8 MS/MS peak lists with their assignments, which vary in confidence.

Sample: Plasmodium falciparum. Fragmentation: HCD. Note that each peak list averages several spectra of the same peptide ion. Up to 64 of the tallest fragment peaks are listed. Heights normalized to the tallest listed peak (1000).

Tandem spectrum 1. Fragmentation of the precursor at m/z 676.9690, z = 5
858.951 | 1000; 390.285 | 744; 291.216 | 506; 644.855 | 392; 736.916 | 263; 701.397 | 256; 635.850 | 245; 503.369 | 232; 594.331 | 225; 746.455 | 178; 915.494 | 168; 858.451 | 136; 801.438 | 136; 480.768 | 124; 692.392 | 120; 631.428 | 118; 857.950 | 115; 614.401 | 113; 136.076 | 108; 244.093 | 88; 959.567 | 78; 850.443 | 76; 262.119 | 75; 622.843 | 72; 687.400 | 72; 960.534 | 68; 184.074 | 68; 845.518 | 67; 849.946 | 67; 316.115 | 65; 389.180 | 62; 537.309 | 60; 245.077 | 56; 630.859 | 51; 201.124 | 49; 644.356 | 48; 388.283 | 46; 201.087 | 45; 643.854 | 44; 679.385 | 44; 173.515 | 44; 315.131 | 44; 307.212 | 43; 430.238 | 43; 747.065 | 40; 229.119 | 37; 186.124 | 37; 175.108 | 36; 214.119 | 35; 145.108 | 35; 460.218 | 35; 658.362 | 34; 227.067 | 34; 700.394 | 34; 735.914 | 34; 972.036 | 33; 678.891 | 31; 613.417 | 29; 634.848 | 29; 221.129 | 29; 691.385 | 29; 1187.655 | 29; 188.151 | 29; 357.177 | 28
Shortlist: {"[+144.1021]-EDALK[+144.1021]DLNTLAEDLLSSGTFNVDQIVK[+144.1021]": "99%"}
Explained peaks:
858.951 | 1000 b13++; 390.285 | 744 y2+; 291.216 | 506 y1+; 644.855 | 392 b9++; 736.916 | 263 b11++; 701.397 | 256 b10++; 635.850 | 245 b9-H2O++; 503.369 | 232 y3+; 594.331 | 225 b8++; 746.455 | 178 y5+; 915.494 | 168 b14++; 858.451 | 136 n/a; 801.438 | 136 b12++; 480.768 | 124 b6++; 692.392 | 120 b10-H2O++; 631.428 | 118 y4+; 857.950 | 115 n/a; 614.401 | 113 y4-NH3+; 136.076 | 108 n/a; 244.093 | 88 internal-DQ; 959.567 | 78 y7+; 850.443 | 76 b13-NH3++; 262.119 | 75 internal-FN; 622.843 | 72 n/a; 687.400 | 72 n/a; 960.534 | 68 b6+; 184.074 | 68 n/a; 845.518 | 67 n/a; 849.946 | 67 b13-H2O++; 316.115 | 65 internal-AED; 389.180 | 62 b2+; 537.309 | 60 b7++; 245.077 | 56 internal-ED; 630.859 | 51 n/a; 201.124 | 49 internal-LS; 644.356 | 48 n/a; 388.283 | 46 n/a; 201.087 | 45 internal-AE; 643.854 | 44 n/a; 679.385 | 44 n/a; 173.515 | 44 n/a; 315.131 | 44 n/a; 307.212 | 43 n/a; 430.238 | 43 n/a; 747.065 | 40 n/a; 229.119 | 37 internal-DL; 186.124 | 37 internal-NV-CO; 175.108 | 36 n/a; 214.119 | 35 internal-NV; 145.108 | 35 tag ion; 460.218 | 35 b3+; 658.362 | 34 n/a; 227.067 | 34 internal-ED-H2O; 700.394 | 34 n/a; 735.914 | 34 n/a; 972.036 | 33 b15++; 678.891 | 31 n/a; 613.417 | 29 y4-H2O+; 634.848 | 29 n/a; 221.129 | 29 n/a; 691.385 | 29 n/a; 1187.655 | 29 b8+; 188.151 | 29 n/a; 357.177 | 28 internal-DQI

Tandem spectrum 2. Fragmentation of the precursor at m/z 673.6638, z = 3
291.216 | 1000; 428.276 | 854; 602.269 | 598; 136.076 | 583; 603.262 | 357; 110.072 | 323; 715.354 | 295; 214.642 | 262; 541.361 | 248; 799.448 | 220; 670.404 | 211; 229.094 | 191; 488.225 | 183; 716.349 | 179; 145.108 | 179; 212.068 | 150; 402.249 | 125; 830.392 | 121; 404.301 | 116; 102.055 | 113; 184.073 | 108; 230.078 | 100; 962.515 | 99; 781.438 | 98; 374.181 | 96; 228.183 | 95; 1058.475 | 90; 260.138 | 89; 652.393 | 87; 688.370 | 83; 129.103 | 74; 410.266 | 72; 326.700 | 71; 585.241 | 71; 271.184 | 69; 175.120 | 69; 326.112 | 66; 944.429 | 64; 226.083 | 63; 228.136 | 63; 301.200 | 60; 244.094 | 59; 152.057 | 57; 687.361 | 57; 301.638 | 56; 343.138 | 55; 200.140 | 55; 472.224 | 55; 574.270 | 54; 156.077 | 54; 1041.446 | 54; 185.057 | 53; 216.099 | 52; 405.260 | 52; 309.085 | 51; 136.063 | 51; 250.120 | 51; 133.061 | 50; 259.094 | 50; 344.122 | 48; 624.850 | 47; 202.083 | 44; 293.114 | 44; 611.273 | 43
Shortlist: {"[+144.1021]-DNNNINNNYEEIHK[+144.1021]": "99%"}
Explained peaks:
291.216 | 1000 y1+; 428.276 | 854 y2+; 602.269 | 598 b4+; 136.076 | 583 immonium Y; 603.262 | 357 b4+ isotope; 110.072 | 323 immonium H; 715.354 | 295 b5+; 214.642 | 262 y2++; 541.361 | 248 y3+; 799.448 | 220 y5+; 670.404 | 211 y4+; 229.094 | 191 internal-NN; 488.225 | 183 b3+; 716.349 | 179 b5+ isotope; 145.108 | 179 tag ion; 212.068 | 150 n/a; 402.249 | 125 n/a; 830.392 | 121 n/a; 404.301 | 116 n/a; 102.055 | 113 immonium E; 184.073 | 108 n/a; 230.078 | 100 n/a; 962.515 | 99 y6+; 781.438 | 98 y5-H2O+; 374.181 | 96 b2+; 228.183 | 95 n/a; 1058.475 | 90 n/a; 260.138 | 89 b1+; 652.393 | 87 y4-H2O+; 688.370 | 83 n/a; 129.103 | 74 n/a; 410.266 | 72 y2-H2O+; 326.700 | 71 y4-H2O++; 585.241 | 71 b4-NH3+; 271.184 | 69 y3++; 175.120 | 69 n/a; 326.112 | 66 n/a; 944.429 | 64 n/a; 226.083 | 63 n/a; 228.136 | 63 internal-NI; 301.200 | 60 n/a; 244.094 | 59 n/a; 152.057 | 57 n/a; 687.361 | 57 a5+; 301.638 | 56 n/a; 343.138 | 55 internal-NNN; 200.140 | 55 internal-NI-CO; 472.224 | 55 n/a; 574.270 | 54 a4+; 156.077 | 54 n/a; 1041.446 | 54 n/a; 185.057 | 53 n/a; 216.099 | 52 n/a; 405.260 | 52 n/a; 309.085 | 51 n/a; 136.063 | 51 n/a; 250.120 | 51 n/a; 133.061 | 50 n/a; 259.094 | 50 internal-EE; 344.122 | 48 n/a; 624.850 | 47 n/a; 202.083 | 44 n/a; 293.114 | 44 internal-YE; 611.273 | 43 n/a

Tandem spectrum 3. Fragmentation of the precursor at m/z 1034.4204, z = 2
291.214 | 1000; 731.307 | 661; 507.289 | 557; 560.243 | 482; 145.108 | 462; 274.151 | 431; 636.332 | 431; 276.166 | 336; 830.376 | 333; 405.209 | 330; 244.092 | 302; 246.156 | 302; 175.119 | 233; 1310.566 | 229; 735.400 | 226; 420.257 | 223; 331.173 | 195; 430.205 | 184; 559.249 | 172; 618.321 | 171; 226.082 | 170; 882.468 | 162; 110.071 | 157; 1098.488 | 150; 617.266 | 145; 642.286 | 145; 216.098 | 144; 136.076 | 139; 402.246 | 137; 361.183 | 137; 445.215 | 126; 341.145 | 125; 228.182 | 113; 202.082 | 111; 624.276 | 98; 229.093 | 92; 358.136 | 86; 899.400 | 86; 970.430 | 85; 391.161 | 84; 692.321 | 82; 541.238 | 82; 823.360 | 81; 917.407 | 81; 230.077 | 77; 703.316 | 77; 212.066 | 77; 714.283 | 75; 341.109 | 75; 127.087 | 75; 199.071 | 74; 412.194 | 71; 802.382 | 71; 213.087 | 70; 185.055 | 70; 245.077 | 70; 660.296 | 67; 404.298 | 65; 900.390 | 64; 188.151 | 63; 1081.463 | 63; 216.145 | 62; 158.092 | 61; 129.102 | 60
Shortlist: {"[+144.1021]-ESSET[+79.9663]PDQFMTADETR": "55%", "[+144.1021]-ESS[+79.9663]ETPDQFMTADETR": "45%"}
Explained peaks for the leading candidate:
291.214 | 1000 n/a; 731.307 | 661 n/a; 507.289 | 557 n/a; 560.243 | 482 n/a; 145.108 | 462 tag ion; 274.151 | 431 b1+; 636.332 | 431 n/a; 276.166 | 336 y2+; 830.376 | 333 n/a; 405.209 | 330 y3+; 244.092 | 302 n/a; 246.156 | 302 a1+; 175.119 | 233 y1+; 1310.566 | 229 y11+; 735.400 | 226 n/a; 420.257 | 223 n/a; 331.173 | 195 n/a; 430.205 | 184 b3-H2O+; 559.249 | 172 b4-H2O+; 618.321 | 171 n/a; 226.082 | 170 n/a; 882.468 | 162 n/a; 110.071 | 157 n/a; 1098.488 | 150 y9+; 617.266 | 145 n/a; 642.286 | 145 n/a; 216.098 | 144 n/a; 136.076 | 139 n/a; 402.246 | 137 n/a; 361.183 | 137 b2+; 445.215 | 126 n/a; 341.145 | 125 internal-PDQ; 228.182 | 113 n/a; 202.082 | 111 n/a; 624.276 | 98 n/a; 229.093 | 92 n/a; 358.136 | 86 n/a; 899.400 | 86 n/a; 970.430 | 85 y8+; 391.161 | 84 internal-DQF; 692.321 | 82 y6+; 541.238 | 82 y9-NH3++; 823.360 | 81 y7+; 917.407 | 81 n/a; 230.077 | 77 n/a; 703.316 | 77 n/a; 212.066 | 77 n/a; 714.283 | 75 n/a; 341.109 | 75 n/a; 127.087 | 75 n/a; 199.071 | 74 n/a; 412.194 | 71 n/a; 802.382 | 71 n/a; 213.087 | 70 n/a; 185.055 | 70 n/a; 245.077 | 70 n/a; 660.296 | 67 b5-H3PO4+; 404.298 | 65 n/a; 900.390 | 64 n/a; 188.151 | 63 n/a; 1081.463 | 63 y9-NH3+; 216.145 | 62 n/a; 158.092 | 61 y1-NH3+; 129.102 | 60 n/a

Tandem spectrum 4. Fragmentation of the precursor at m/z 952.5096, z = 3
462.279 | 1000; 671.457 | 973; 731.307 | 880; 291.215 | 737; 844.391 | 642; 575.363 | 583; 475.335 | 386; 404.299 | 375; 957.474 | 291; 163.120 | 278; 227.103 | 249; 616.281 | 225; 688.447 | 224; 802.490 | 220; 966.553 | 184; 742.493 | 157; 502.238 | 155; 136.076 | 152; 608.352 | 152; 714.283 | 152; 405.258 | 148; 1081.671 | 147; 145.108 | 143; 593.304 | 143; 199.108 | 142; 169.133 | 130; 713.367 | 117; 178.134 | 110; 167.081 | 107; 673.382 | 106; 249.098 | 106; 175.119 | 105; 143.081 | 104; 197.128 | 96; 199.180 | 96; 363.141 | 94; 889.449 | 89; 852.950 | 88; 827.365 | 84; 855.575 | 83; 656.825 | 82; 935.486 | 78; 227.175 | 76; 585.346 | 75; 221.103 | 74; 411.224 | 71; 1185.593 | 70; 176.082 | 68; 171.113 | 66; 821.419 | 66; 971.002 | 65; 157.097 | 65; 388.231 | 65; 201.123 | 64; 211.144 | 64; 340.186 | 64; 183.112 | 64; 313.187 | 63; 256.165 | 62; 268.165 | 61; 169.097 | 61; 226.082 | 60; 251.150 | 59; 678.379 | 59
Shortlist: {"[+144.1021]-ENNNDILLDIVNEHIYNLIGNK[+144.1021]": "99%"}
Explained peaks:
462.279 | 1000 y3+; 671.457 | 973 n/a; 731.307 | 880 b5+; 291.215 | 737 y1+; 844.391 | 642 b6+; 575.363 | 583 y4+; 475.335 | 386 n/a; 404.299 | 375 n/a; 957.474 | 291 b7+; 163.120 | 278 n/a; 227.103 | 249 n/a; 616.281 | 225 b4+; 688.447 | 224 y5+; 802.490 | 220 y6+; 966.553 | 184 n/a; 742.493 | 157 n/a; 502.238 | 155 b3+; 136.076 | 152 immonium Y; 608.352 | 152 y9++; 714.283 | 152 b5-NH3+; 405.258 | 148 y2+; 1081.671 | 147 n/a; 145.108 | 143 tag ion; 593.304 | 143 n/a; 199.108 | 142 n/a; 169.133 | 130 n/a; 713.367 | 117 n/a; 178.134 | 110 n/a; 167.081 | 107 n/a; 673.382 | 106 n/a; 249.098 | 106 n/a; 175.119 | 105 n/a; 143.081 | 104 n/a; 197.128 | 96 n/a; 199.180 | 96 internal-IL-CO; 363.141 | 94 n/a; 889.449 | 89 b14++; 852.950 | 88 n/a; 827.365 | 84 b6-NH3+; 855.575 | 83 n/a; 656.825 | 82 n/a; 935.486 | 78 n/a; 227.175 | 76 internal-IL; 585.346 | 75 n/a; 221.103 | 74 n/a; 411.224 | 71 n/a; 1185.593 | 70 b9+; 176.082 | 68 n/a; 171.113 | 66 internal-IG; 821.419 | 66 n/a; 971.002 | 65 n/a; 157.097 | 65 n/a; 388.231 | 65 y2-NH3+; 201.123 | 64 n/a; 211.144 | 64 n/a; 340.186 | 64 n/a; 183.112 | 64 n/a; 313.187 | 63 n/a; 256.165 | 62 n/a; 268.165 | 61 n/a; 169.097 | 61 n/a; 226.082 | 60 n/a; 251.150 | 59 internal-HI; 678.379 | 59 n/a

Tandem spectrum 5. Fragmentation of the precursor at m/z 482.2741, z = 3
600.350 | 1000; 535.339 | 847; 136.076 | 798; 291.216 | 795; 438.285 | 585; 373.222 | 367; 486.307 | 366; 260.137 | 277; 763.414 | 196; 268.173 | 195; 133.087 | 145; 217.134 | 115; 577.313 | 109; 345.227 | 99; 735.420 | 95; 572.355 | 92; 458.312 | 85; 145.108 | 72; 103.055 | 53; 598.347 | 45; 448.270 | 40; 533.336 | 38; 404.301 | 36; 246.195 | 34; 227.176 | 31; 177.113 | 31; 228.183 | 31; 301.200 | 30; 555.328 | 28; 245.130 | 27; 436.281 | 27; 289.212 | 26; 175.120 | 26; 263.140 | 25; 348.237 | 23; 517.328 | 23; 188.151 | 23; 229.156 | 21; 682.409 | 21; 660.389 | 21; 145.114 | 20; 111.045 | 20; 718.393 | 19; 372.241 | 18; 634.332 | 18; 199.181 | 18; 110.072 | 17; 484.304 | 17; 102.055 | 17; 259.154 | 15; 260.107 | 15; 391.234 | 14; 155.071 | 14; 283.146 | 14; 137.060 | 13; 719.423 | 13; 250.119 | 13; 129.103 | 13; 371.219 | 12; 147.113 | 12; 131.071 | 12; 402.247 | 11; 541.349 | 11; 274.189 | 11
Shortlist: {"[+144.1021]-DILNYFPFK[+144.1021]": "99%"}
Explained peaks:
600.350 | 1000 b4+; 535.339 | 847 y3+; 136.076 | 798 immonium Y; 291.216 | 795 y1+; 438.285 | 585 y2+; 373.222 | 367 b2+; 486.307 | 366 b3+; 260.137 | 277 b1+; 763.414 | 196 b5+; 268.173 | 195 y3++; 133.087 | 145 n/a; 217.134 | 115 internal-FP-CO; 577.313 | 109 n/a; 345.227 | 99 a2+; 735.420 | 95 a5+; 572.355 | 92 a4+; 458.312 | 85 a3+; 145.108 | 72 tag ion; 103.055 | 53 n/a; 598.347 | 45 n/a; 448.270 | 40 n/a; 533.336 | 38 n/a; 404.301 | 36 n/a; 246.195 | 34 n/a; 227.176 | 31 internal-IL; 177.113 | 31 n/a; 228.183 | 31 n/a; 301.200 | 30 n/a; 555.328 | 28 n/a; 245.130 | 27 internal-FP; 436.281 | 27 n/a; 289.212 | 26 n/a; 175.120 | 26 n/a; 263.140 | 25 n/a; 348.237 | 23 n/a; 517.328 | 23 y3-H2O+; 188.151 | 23 n/a; 229.156 | 21 n/a; 682.409 | 21 y4+; 660.389 | 21 n/a; 145.114 | 20 n/a; 111.045 | 20 n/a; 718.393 | 19 n/a; 372.241 | 18 n/a; 634.332 | 18 n/a; 199.181 | 18 internal-IL-CO; 110.072 | 17 n/a; 484.304 | 17 n/a; 102.055 | 17 n/a; 259.154 | 15 n/a; 260.107 | 15 n/a; 391.234 | 14 n/a; 155.071 | 14 n/a; 283.146 | 14 n/a; 137.060 | 13 n/a; 719.423 | 13 n/a; 250.119 | 13 n/a; 129.103 | 13 n/a; 371.219 | 12 n/a; 147.113 | 12 n/a; 131.071 | 12 n/a; 402.247 | 11 n/a; 541.349 | 11 n/a; 274.189 | 11 y1-NH3+

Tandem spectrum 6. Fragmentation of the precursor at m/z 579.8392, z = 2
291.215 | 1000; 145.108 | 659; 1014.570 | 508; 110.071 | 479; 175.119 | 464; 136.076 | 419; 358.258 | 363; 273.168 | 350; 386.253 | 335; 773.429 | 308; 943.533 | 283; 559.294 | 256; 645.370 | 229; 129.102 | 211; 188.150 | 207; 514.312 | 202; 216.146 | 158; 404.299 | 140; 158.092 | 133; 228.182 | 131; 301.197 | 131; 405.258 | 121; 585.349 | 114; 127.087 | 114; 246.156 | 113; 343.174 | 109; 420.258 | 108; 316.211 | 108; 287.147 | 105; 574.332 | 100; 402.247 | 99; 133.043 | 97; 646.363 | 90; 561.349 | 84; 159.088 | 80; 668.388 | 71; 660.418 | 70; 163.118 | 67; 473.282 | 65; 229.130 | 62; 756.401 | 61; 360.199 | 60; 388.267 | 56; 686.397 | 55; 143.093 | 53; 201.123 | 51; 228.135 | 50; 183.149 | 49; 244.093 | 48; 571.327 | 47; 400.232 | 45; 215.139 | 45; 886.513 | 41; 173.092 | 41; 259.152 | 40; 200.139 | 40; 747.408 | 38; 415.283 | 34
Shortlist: {"[+144.1021]-AGIQATLNAR": "99%"}
Explained peaks:
291.215 | 1000 n/a; 145.108 | 659 tag ion; 1014.570 | 508 n/a; 110.071 | 479 n/a; 175.119 | 464 y1+; 136.076 | 419 n/a; 358.258 | 363 a3+; 273.168 | 350 b2+; 386.253 | 335 b3+; 773.429 | 308 y7+; 943.533 | 283 y9+; 559.294 | 256 n/a; 645.370 | 229 y6+; 129.102 | 211 n/a; 188.150 | 207 a1+; 514.312 | 202 b4+; 216.146 | 158 b1+; 404.299 | 140 n/a; 158.092 | 133 y1-NH3+; 228.182 | 131 n/a; 301.197 | 131 n/a; 405.258 | 121 n/a; 585.349 | 114 b5+; 127.087 | 114 n/a; 246.156 | 113 y2+; 343.174 | 109 y3-NH3+; 420.258 | 108 n/a; 316.211 | 108 n/a; 287.147 | 105 n/a; 574.332 | 100 y5+; 402.247 | 99 n/a; 133.043 | 97 n/a; 646.363 | 90 y6+ isotope; 561.349 | 84 n/a; 159.088 | 80 n/a; 668.388 | 71 b6-H2O+; 660.418 | 70 n/a; 163.118 | 67 n/a; 473.282 | 65 y4+; 229.130 | 62 y2-NH3+; 756.401 | 61 y7-NH3+; 360.199 | 60 y3+; 388.267 | 56 n/a; 686.397 | 55 b6+; 143.093 | 53 n/a; 201.123 | 51 n/a; 228.135 | 50 internal-LN; 183.149 | 49 n/a; 244.093 | 48 n/a; 571.327 | 47 prec-NH3++; 400.232 | 45 n/a; 215.139 | 45 internal-TL; 886.513 | 41 y8+; 173.092 | 41 internal-AT; 259.152 | 40 n/a; 200.139 | 40 internal-LN-CO; 747.408 | 38 n/a; 415.283 | 34 n/a

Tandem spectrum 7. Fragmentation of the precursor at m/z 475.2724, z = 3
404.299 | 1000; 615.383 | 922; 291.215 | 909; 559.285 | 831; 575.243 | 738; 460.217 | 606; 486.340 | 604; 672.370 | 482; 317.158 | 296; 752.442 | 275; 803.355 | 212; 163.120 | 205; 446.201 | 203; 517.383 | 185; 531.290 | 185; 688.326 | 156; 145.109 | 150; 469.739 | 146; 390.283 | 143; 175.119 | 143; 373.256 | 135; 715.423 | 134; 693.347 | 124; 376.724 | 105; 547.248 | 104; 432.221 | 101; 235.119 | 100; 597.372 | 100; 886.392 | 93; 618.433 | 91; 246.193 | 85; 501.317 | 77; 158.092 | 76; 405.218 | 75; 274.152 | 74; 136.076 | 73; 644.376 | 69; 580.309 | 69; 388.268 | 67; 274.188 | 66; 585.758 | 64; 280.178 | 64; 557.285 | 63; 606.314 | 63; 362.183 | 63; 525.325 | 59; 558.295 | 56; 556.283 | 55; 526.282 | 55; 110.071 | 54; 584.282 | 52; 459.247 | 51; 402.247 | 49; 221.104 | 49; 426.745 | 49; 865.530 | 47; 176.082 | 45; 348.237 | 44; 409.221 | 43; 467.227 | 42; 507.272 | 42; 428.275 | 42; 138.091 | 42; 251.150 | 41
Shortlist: {"[+144.1021]-EGEVLHELVVR": "99%"}
Explained peaks:
404.299 | 1000 n/a; 615.383 | 922 y5+; 291.215 | 909 n/a; 559.285 | 831 b4+; 575.243 | 738 n/a; 460.217 | 606 b3+; 486.340 | 604 y4+; 672.370 | 482 b5+; 317.158 | 296 n/a; 752.442 | 275 y6+; 803.355 | 212 n/a; 163.120 | 205 n/a; 446.201 | 203 n/a; 517.383 | 185 n/a; 531.290 | 185 a4+; 688.326 | 156 n/a; 145.109 | 150 tag ion; 469.739 | 146 b7++; 390.283 | 143 n/a; 175.119 | 143 y1+; 373.256 | 135 y3+; 715.423 | 134 n/a; 693.347 | 124 n/a; 376.724 | 105 y6++; 547.248 | 104 n/a; 432.221 | 101 a3+; 235.119 | 100 n/a; 597.372 | 100 y5-H2O+; 886.392 | 93 n/a; 618.433 | 91 n/a; 246.193 | 85 n/a; 501.317 | 77 n/a; 158.092 | 76 y1-NH3+; 405.218 | 75 b6++; 274.152 | 74 b1+; 136.076 | 73 n/a; 644.376 | 69 a5+; 580.309 | 69 n/a; 388.268 | 67 n/a; 274.188 | 66 y2+; 585.758 | 64 n/a; 280.178 | 64 n/a; 557.285 | 63 n/a; 606.314 | 63 n/a; 362.183 | 63 n/a; 525.325 | 59 n/a; 558.295 | 56 n/a; 556.283 | 55 n/a; 526.282 | 55 b8++; 110.071 | 54 immonium H; 584.282 | 52 n/a; 459.247 | 51 n/a; 402.247 | 49 n/a; 221.104 | 49 n/a; 426.745 | 49 n/a; 865.530 | 47 y7+; 176.082 | 45 n/a; 348.237 | 44 n/a; 409.221 | 43 n/a; 467.227 | 42 n/a; 507.272 | 42 n/a; 428.275 | 42 n/a; 138.091 | 42 n/a; 251.150 | 41 internal-LH

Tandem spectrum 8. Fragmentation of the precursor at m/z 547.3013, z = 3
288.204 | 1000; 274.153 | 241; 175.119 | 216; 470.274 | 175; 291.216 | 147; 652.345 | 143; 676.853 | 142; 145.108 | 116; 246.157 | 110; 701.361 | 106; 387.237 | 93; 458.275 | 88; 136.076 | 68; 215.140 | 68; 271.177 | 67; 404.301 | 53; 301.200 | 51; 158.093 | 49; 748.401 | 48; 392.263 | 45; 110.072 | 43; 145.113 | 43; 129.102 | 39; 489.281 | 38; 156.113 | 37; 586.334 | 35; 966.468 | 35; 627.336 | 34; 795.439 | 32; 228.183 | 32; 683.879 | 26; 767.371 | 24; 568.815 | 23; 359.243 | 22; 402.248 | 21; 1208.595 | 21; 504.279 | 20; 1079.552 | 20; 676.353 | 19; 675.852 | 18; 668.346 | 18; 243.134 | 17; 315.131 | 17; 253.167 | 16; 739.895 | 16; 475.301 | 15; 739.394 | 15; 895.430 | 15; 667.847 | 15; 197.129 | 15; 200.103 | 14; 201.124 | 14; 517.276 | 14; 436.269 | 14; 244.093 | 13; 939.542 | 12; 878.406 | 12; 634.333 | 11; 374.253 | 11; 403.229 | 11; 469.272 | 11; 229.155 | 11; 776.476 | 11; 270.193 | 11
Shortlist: {"[+144.1021]-EIAQDYK[+144.1021]TDLR": "99%"}
Explained peaks:
288.204 | 1000 y2+; 274.153 | 241 b1+; 175.119 | 216 y1+; 470.274 | 175 y6++; 291.216 | 147 n/a; 652.345 | 143 internal-DYK[+144.1021]T; 676.853 | 142 b9++; 145.108 | 116 tag ion; 246.157 | 110 a1+; 701.361 | 106 b5+; 387.237 | 93 b2+; 458.275 | 88 b3+; 136.076 | 68 immonium Y; 215.140 | 68 n/a; 271.177 | 67 y2-NH3+; 404.301 | 53 n/a; 301.200 | 51 n/a; 158.093 | 49 y1-NH3+; 748.401 | 48 n/a; 392.263 | 45 n/a; 110.072 | 43 n/a; 145.113 | 43 n/a; 129.102 | 39 n/a; 489.281 | 38 internal-K[+144.1021]TD; 156.113 | 37 n/a; 586.334 | 35 b4+; 966.468 | 35 n/a; 627.336 | 34 y9++; 795.439 | 32 n/a; 228.183 | 32 n/a; 683.879 | 26 y10++; 767.371 | 24 n/a; 568.815 | 23 b7++; 359.243 | 22 a2+; 402.248 | 21 n/a; 1208.595 | 21 n/a; 504.279 | 20 y4+; 1079.552 | 20 n/a; 676.353 | 19 n/a; 675.852 | 18 n/a; 668.346 | 18 b9-NH3++; 243.134 | 17 n/a; 315.131 | 17 internal-AQD; 253.167 | 16 n/a; 739.895 | 16 n/a; 475.301 | 15 n/a; 739.394 | 15 n/a; 895.430 | 15 n/a; 667.847 | 15 b9-H2O++; 197.129 | 15 n/a; 200.103 | 14 internal-AQ; 201.124 | 14 n/a; 517.276 | 14 n/a; 436.269 | 14 internal-YK[+144.1021]; 244.093 | 13 internal-QD; 939.542 | 12 y6+; 878.406 | 12 n/a; 634.333 | 11 n/a; 374.253 | 11 internal-K[+144.1021]T; 403.229 | 11 y3+; 469.272 | 11 n/a; 229.155 | 11 n/a; 776.476 | 11 y5+; 270.193 | 11 y2-H2O+